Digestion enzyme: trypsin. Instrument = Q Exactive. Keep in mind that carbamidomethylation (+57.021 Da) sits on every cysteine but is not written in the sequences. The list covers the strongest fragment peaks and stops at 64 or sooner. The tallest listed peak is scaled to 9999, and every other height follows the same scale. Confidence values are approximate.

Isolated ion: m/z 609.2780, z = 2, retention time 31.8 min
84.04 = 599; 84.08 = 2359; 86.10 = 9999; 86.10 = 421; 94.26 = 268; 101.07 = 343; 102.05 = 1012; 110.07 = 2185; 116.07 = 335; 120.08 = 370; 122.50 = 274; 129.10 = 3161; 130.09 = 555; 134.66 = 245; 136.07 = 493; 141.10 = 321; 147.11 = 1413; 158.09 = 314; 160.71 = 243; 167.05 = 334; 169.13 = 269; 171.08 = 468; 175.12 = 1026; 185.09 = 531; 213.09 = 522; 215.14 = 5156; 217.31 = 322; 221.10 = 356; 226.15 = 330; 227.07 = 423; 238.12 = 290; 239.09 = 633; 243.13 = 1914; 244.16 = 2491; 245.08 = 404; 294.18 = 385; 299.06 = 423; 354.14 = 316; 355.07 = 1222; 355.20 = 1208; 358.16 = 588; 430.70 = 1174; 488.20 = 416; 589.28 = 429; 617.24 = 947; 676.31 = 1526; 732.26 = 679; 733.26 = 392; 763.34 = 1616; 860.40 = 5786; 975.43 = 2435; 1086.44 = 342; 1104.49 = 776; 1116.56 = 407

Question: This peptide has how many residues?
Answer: 11 amino acid residues.

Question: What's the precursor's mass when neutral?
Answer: It comes to 1216.541 Da, via (m/z − 1.00728) × 2.

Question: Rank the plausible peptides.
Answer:
1. IEDPSSTDEPK | almost certain

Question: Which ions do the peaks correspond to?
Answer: 84.04 -> E-H2O immonium | 84.08 -> K-NH3 immonium | 86.10 -> L/I immonium | 102.05 -> E immonium | 129.10 -> y1-H2O | 130.09 -> y1-NH3 | 147.11 -> y1 | 185.09 -> internal PS | 213.09 -> internal DP | 215.14 -> a2 | 226.15 -> y2-H2O | 227.07 -> internal ED-H2O | 243.13 -> b2 | 244.16 -> y2 | 245.08 -> internal ED | 355.20 -> y3-H2O | 358.16 -> b3 | 430.70 -> y8++ | 488.20 -> internal PSSTD | 589.28 -> y5 | 617.24 -> internal PSSTDE | 676.31 -> y6 | 763.34 -> y7 | 860.40 -> y8 | 975.43 -> y9 | 1086.44 -> y10-H2O | 1104.49 -> y10